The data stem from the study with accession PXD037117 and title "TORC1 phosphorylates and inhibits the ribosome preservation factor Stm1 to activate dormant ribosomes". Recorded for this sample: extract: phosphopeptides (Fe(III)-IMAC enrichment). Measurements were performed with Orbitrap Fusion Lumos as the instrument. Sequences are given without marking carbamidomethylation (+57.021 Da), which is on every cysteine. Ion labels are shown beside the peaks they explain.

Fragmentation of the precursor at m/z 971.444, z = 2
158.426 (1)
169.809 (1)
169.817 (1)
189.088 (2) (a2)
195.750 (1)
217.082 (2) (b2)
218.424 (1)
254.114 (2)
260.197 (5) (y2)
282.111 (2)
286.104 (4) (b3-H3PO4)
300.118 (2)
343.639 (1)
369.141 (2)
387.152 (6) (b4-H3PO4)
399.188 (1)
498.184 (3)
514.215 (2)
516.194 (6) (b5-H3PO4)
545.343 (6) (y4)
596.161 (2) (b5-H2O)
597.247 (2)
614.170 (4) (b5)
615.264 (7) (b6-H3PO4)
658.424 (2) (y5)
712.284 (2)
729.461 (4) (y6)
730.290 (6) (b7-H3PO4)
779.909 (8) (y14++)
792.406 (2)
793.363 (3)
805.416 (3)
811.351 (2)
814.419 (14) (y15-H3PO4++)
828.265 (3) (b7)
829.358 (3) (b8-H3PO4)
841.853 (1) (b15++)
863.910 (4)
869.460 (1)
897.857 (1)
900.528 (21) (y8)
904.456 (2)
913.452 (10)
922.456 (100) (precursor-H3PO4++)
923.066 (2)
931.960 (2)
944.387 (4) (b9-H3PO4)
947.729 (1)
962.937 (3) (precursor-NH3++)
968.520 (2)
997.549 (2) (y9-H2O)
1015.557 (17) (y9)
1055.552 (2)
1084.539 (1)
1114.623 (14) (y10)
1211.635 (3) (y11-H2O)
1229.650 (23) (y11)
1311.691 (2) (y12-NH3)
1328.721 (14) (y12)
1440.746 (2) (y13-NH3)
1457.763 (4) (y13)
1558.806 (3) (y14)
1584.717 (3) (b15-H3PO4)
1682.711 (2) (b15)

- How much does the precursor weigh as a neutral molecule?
  Mass (neutral) 1940.873 Da, computed as (m/z − 1.00728) × 2.

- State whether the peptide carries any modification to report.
  Yes, the peptide has phosphorylation on S3.

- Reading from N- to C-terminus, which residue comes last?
  That is lysine (K).

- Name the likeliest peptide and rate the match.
  SES[Phospho]TEVDVDGNAIREIK
ID confidence: 98%

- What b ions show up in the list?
  b2, b5, b7 and b15.

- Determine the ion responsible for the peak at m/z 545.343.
  That peak, m/z 545.343, is y4: the last 4 residues (REIK), charge 1+.

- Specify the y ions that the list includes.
  y2, y4, y5, y6, y8, y9, y10, y11, y12, y13 and y14.